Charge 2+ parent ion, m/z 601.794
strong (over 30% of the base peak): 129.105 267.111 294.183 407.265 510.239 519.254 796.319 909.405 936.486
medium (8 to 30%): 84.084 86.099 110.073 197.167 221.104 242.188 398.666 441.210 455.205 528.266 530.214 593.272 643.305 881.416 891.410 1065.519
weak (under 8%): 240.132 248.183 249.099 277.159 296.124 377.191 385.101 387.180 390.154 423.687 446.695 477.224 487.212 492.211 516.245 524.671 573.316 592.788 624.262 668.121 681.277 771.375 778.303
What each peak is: immonium L/I 86.099, immonium H 110.073, int IK 242.188, b2-H2O 249.099, b2 267.111, y2-NH3 277.159, y2 294.183, b3-H2O 377.191, b7-NH3^2 390.154, b7^2 398.666, y3 407.265, b8-NH3^2 446.695, b8^2 455.205, int EKDN 487.212, b4-H2O 492.211, b4 510.239, b9^2 519.254, p-H2O^2 592.788, p-NH3^2 593.272, b5 624.262, b7-H2O 778.303, b7 796.319, a8 881.416, b8-H2O 891.410, b8 909.405, y8 936.486, y9 1065.519
Assignment: HEKDNGDIKF
Certainty: high
Mods: none
Share of listed intensity explained: 69%
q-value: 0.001
Protein: Signal peptidase complex catalytic subunit SEC11C (SEC11C, Q9BY50)
Residues: 114-123
Organism: Homo sapiens
Order not shown by the fragments: K3-D4, G6-D7

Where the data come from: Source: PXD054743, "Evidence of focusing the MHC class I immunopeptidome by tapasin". The sample comes from Homo sapiens. Conditions of this sample: strain: LCL 721.220; material: B-lymphoblast cell line; genotype: HLA-B*44:05 with tapasin; extract: MHC class I immunoaffinity purified peptides, acid eluted; fraction: 2. No enzymatic digestion preceded the measurement of these peptides. Data acquired on TripleTOF 5600.